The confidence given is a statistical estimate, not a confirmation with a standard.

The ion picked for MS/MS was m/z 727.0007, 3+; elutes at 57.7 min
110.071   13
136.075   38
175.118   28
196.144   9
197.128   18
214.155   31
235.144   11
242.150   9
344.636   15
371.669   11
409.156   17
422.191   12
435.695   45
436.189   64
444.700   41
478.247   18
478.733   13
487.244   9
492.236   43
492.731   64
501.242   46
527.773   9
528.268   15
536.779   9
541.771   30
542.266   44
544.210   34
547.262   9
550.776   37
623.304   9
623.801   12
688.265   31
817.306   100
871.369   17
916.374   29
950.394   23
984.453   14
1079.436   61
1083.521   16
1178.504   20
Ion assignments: 175.118: y1 +R | 817.306: y4 +PC(gsh)H | 409.156: y4(2+) | 916.374: y5 +V | 1079.436: y6 +Y | 1178.504: y7 +V | 242.150: b2 +QL | 444.700: b8(2+) | 501.242: b9(2+) +L | 550.776: b10(2+) +V | 547.262: b5-H2O | 371.669: b7-NH3(2+) | 871.369: b8-NH3 | 435.695: b8-H2O(2+) | 436.189: b8-NH3(2+) | 984.453: b9-NH3 | 492.236: b9-H2O(2+) | 492.731: b9-NH3(2+) | 1083.521: b10-NH3 | 541.771: b10-H2O(2+) | 542.266: b10-NH3(2+) | 623.304: b11-H2O(2+) | 214.155: a2 | 197.128: VP internal | 110.071: H immonium | 136.075: Y immonium | 623.801: b11-H2O(2+) 13C
ID: QLAHDGHELVYVPC(gsh)HR
Estimated confidence: uncertain, 40%

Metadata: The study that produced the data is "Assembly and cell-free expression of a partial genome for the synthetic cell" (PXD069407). Experimental condition: material: cell-free expression reaction (PURE system); time: 16 h at 37 °C; extract: tryptic digest. Digestion was done with trypsin. Instrument = Q Exactive.